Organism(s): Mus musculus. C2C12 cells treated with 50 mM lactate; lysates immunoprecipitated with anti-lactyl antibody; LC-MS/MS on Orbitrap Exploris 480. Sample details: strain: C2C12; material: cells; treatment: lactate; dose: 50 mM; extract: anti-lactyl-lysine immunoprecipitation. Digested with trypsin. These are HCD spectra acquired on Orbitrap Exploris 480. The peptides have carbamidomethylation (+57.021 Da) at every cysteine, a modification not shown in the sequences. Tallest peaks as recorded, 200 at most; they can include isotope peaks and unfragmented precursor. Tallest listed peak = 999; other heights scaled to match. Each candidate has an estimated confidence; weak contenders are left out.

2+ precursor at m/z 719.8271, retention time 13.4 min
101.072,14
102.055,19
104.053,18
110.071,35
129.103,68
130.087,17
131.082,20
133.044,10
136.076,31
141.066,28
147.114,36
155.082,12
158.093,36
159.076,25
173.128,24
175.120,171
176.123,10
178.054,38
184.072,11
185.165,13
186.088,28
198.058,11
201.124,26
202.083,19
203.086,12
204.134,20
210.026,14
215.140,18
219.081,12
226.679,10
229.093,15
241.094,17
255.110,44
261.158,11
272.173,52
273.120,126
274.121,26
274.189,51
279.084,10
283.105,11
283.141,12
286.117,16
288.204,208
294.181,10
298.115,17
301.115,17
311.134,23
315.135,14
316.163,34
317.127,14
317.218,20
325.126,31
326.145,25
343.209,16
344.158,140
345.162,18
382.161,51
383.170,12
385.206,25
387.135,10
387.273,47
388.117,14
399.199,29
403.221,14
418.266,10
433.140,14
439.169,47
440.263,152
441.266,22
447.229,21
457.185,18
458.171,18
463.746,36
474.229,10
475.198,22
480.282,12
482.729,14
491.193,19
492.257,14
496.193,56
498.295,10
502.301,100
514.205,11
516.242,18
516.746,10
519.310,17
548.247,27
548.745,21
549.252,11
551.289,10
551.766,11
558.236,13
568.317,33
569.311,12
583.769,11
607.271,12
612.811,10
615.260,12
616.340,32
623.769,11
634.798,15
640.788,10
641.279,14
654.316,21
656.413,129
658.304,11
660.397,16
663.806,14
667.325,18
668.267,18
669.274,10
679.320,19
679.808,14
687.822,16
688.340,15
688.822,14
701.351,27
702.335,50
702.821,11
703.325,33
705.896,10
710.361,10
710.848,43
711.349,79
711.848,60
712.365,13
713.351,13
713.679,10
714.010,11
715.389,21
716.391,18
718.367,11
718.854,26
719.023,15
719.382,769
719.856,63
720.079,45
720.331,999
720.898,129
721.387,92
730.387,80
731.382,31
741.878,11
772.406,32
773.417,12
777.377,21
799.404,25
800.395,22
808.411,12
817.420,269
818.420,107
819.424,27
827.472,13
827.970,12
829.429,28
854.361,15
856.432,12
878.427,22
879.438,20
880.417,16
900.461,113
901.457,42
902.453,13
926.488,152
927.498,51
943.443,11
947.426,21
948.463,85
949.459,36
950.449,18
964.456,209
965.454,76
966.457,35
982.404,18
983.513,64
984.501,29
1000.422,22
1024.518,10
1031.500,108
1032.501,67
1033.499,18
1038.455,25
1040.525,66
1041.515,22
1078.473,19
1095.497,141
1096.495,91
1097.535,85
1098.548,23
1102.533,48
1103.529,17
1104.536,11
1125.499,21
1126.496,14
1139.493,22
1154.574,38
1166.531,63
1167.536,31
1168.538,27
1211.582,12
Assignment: ASNAMM[Oxidation]SNNDLVR (0.98)
Modified residues: oxidation on M6
Elemental formula: C55H95N19O22S2
Precursor mass error: +3.9 ppm
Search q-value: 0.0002
Taxon: Mus musculus
Order taken from the database: A1-S2
Peak labels: 175.120 y1+ +R | 274.189 y2+ +V | 387.273 y3+ +L | 502.301 y4+ +D | 616.340 y5+ +N | 730.387 y6+ +N | 817.420 y7+ +S | 964.456 y8+ +M[Oxidation] | 482.729 y8++ | 1095.497 y9+ +M | 548.247 y9++ | 1166.531 y10+ +A | 583.769 y10++ | 640.788 y11++ +N | 159.076 b2+ +AS | 273.120 b3+ +N | 344.158 b4+ +A | 475.198 b5+ +M | 158.093 y1-NH3+ | 799.404 y7-H2O+ | 800.395 y7-NH3+ | 900.461 y8-CH4SO+ | 947.426 y8-NH3+ | 1031.500 y9-CH4SO+ | 1078.473 y9-NH3+ | 1102.533 y10-CH4SO+ | 141.066 b2-H2O+ | 255.110 b3-H2O+ | 326.145 b4-H2O+ | 457.185 b5-H2O+ | 458.171 b5-NH3+ | 558.236 b6-CH4SO+ | 131.082 a2+ | 316.163 a4+ | 317.127 int. NAM | 104.053 immonium M | 176.123 y1+ isotope | 274.121 b3+ isotope | 345.162 b4+ isotope | 548.745 y9++ isotope | 549.252 y9++ 2nd isotope | 818.420 y7+ isotope | 819.424 y7+ 2nd isotope | 901.457 y8-CH4SO+ isotope | 902.453 y8-CH4SO+ 2nd isotope | 965.454 y8+ isotope | 966.457 y8+ 2nd isotope | 1032.501 y9-CH4SO+ isotope | 1033.499 y9-CH4SO+ 2nd isotope | 1096.495 y9+ isotope | 1103.529 y10-CH4SO+ isotope | 1104.536 y10-CH4SO+ 2nd isotope | 1167.536 y10+ isotope | 1168.538 y10+ 2nd isotope
Probable co-eluting peptide: GGGGGGGGGPGGFQPAPR/2 at m/z 720.34, with 229.093 b4+ | 272.173 y2+ | 286.117 b5+ | 343.209 y3+ | 440.263 y4+ | 514.205 b9+ | 715.389 y6+ | 829.429 y8+ | 926.488 y9+ | 983.513 y10+ | 1000.422 b14+ | 1040.525 y11+ | 1154.574 y13+